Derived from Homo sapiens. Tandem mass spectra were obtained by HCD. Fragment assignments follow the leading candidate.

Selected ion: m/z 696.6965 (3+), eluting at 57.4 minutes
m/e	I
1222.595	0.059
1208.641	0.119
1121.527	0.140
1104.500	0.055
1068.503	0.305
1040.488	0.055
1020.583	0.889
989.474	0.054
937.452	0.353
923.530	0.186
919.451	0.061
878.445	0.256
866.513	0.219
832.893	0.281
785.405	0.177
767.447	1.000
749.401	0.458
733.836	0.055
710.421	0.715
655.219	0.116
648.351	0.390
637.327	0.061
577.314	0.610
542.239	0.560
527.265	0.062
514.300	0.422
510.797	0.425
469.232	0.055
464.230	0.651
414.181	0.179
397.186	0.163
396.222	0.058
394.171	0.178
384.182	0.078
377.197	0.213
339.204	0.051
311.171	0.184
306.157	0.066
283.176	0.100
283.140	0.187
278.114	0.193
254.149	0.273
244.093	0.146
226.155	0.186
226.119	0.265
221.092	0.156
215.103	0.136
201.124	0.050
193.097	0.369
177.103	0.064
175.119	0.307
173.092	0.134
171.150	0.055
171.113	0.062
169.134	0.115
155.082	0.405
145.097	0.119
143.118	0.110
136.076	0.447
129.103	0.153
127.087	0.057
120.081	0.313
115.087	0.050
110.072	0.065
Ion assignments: 175.119 -> y1 | 514.300 -> y4 | 710.421 -> y6 | 767.447 -> y7 | 866.513 -> y8 | 923.530 -> y9 | 1020.583 -> y10 | 510.797 -> y10(2+) | 1208.641 -> y12 | 155.082 -> b2 | 283.140 -> b4 | 414.181 -> b5 | 542.239 -> b6 | 937.452 -> b10 | 1068.503 -> b11 | 919.451 -> b10-18 | 127.087 -> a2 | 143.118 -> int LG-28 | 171.113 -> int LG | 226.119 -> int QP | 254.149 -> int PGV | 311.171 -> int PGVG | 339.204 -> int PQL | 396.222 -> int PQLG | 527.265 -> int PQLGM
Peptide: PGGAMQPQLGMPGVGPVPLER
Posterior probability: 0.99
Modifications: none; Calculated mass: 2087.0656 Da; Mass error: +1.0 ppm; Matched intensity: 51%; Cleavages seen: 13 of 20; Organism: Homo sapiens; Order not shown by the fragments: P1-G2, G3-A4, P7-L9, P16-V17, P18-E20